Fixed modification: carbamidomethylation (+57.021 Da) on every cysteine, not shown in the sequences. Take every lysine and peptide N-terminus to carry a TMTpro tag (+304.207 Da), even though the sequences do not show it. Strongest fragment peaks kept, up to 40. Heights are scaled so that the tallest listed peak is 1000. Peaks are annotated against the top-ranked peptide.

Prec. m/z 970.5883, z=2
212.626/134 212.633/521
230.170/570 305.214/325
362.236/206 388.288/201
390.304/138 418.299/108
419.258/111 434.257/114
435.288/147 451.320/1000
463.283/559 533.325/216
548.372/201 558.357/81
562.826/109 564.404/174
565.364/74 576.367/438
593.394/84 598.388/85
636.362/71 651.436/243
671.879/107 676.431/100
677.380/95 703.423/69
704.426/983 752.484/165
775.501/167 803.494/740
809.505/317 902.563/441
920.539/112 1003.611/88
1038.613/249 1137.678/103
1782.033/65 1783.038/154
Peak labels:
451.320,y(1) +K
564.404,y(2) +L
651.436,y(3) +S
752.484,y(4) +T
809.505,y(5) +G
1038.613,y(7) +TQ
1137.678,y(8) +V
362.236,b(1) +G
463.283,b(2) +T
576.367,b(3) +I
704.426,b(4) +Q
803.494,b(5) +V
902.563,b(6) +V
1003.611,b(7) +T
920.539,y(6)-NH3
558.357,b(3)-H2O
435.288,a(2)
548.372,a(3)
676.431,a(4)
775.501,a(5)
305.214,cleaved tag
Assignment: GTIQVVTQGTSLK (secure, 99%)
Chemical formula: C73[13C]14H152N18[15N]4O26 | Cleavages seen: 12 of 12 | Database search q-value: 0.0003

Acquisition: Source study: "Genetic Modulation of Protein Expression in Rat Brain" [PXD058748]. Sample species: Rattus norvegicus. Sample conditions: material: whole brain. Peptides were generated by digestion with trypsin. The measurements used Orbitrap Fusion as the mass spectrometer and HCD for fragmentation.